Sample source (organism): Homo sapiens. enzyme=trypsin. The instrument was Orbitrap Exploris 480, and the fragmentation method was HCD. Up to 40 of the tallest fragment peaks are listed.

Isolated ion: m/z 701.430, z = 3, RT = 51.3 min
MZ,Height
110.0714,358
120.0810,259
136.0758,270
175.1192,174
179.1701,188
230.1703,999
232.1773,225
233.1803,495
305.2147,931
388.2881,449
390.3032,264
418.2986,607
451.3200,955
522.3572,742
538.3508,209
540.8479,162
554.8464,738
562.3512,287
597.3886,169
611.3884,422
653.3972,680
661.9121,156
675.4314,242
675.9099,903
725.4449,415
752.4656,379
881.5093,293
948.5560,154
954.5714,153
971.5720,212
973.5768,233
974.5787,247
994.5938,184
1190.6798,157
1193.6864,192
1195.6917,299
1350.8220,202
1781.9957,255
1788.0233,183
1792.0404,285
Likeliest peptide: (tmtpro)-LK(tmtpro)EEIEVMAK(tmtpro) [0.99]
Molecular formula: C76[13C]21H167N15[15N]6O26S
Theoretical neutral mass: 2101.2638 Da
Share of listed intensity explained: 54%
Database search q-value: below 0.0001
From protein: CAAX prenyl protease 1 homolog (ZMPSTE24, O75844)
Protein positions: 234-243
Precursor neutral mass: 2101.268 Da
Order not fixed by the main ion series: K2-E4
Interpreted peaks:
451.3200 → y1
305.2147 → cleaved tag
675.9099 → b6++
522.3572 → y2
554.8464 → b4++
653.3972 → y3
418.2986 → b1
611.3884 → b5++
725.4449 → b7++
752.4656 → y4
881.5093 → y5
562.3512 → internal K(tmtpro)E
390.3032 → a1
1350.8220 → b6
994.5938 → y6